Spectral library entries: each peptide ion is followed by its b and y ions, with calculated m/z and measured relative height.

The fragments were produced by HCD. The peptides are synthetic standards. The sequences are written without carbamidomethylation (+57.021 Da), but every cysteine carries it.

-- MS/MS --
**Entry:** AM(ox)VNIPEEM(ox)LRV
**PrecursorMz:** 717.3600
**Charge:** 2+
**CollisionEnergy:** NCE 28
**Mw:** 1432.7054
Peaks
219.080 | 27 = b2+
274.187 | 2 = y2+
318.148 | 9 = b3+
432.191 | 20 = b4+
445.226 | 2 = y7++
534.307 | 2 = y4+
545.275 | 22 = b5+
663.349 | 2 = y5+
792.392 | 2 = y6+
889.445 | 100 = y7+
1002.529 | 8 = y8+
1116.572 | 14 = y9+
1215.640 | 12 = y10+

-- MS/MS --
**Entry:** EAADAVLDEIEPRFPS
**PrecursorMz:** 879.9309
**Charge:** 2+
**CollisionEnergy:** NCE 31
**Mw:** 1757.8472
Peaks
201.087 | 10 = b2+
203.103 | 13 = y2+
272.124 | 5 = b3+
350.171 | 3 = y3+
387.151 | 18 = b4+
458.188 | 27 = b5+
506.272 | 4 = y4+
557.257 | 17 = b6+
603.325 | 100 = y5+
670.341 | 4 = b7+
732.367 | 26 = y6+
785.368 | 3 = b8+
845.452 | 19 = y7+
914.410 | 5 = b9+
974.494 | 23 = y8+
1027.494 | 2 = b10+
1089.521 | 45 = y9+
1202.605 | 66 = y10+
1301.674 | 17 = y11+
1372.711 | 5 = y12+
1487.738 | 4 = y13+
1558.775 | 2 = y14+

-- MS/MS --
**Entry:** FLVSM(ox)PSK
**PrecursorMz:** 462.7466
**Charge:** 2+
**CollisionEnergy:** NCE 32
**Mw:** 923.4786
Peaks
147.113 | 5 = y1+
234.145 | 5 = y2+
261.160 | 44 = b2+
331.198 | 91 = y3+
360.228 | 1 = b3+
478.233 | 10 = y4+
565.265 | 48 = y5+
664.333 | 100 = y6+
777.417 | 18 = y7+

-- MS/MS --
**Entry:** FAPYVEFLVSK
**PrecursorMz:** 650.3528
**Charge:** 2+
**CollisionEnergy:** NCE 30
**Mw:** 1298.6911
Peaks
147.113 | 9 = y1+
219.113 | 10 = b2+
234.145 | 9 = y2+
333.213 | 5 = y3+
446.297 | 2 = y4+
492.774 | 2 = y8++
541.300 | 100 = y9++
576.819 | 3 = y10++
593.366 | 7 = y5+
722.408 | 17 = y6+
821.477 | 35 = y7+
984.540 | 23 = y8+
1081.593 | 20 = y9+
1152.630 | 1 = y10+